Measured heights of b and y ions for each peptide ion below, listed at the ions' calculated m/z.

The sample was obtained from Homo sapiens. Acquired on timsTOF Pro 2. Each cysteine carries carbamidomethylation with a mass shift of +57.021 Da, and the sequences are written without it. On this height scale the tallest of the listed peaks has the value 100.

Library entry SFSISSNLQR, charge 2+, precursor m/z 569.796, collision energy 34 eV
235.11	91	b2
322.14	73	b3
522.26	100	b5
617.34	87	y5
704.37	61	y6
817.45	17	y7
904.48	67	y8

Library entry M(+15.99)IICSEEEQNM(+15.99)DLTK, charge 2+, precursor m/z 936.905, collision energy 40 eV
248.16	100	y2
374.21	25	b3
534.24	43	b4
621.27	64	b5
750.32	21	b6
1008.40	39	b8
1252.54	49	y10
1339.57	49	y11

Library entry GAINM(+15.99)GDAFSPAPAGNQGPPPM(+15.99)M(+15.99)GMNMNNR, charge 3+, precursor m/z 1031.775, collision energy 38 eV
289.16	100	y2
662.77	45	y11++
711.29	97	y12++
739.80	88	y13++
893.38	69	b9
973.41	63	y18++
980.41	57	b10
1057.46	65	y20++
1148.50	54	b12
1672.74	16	b18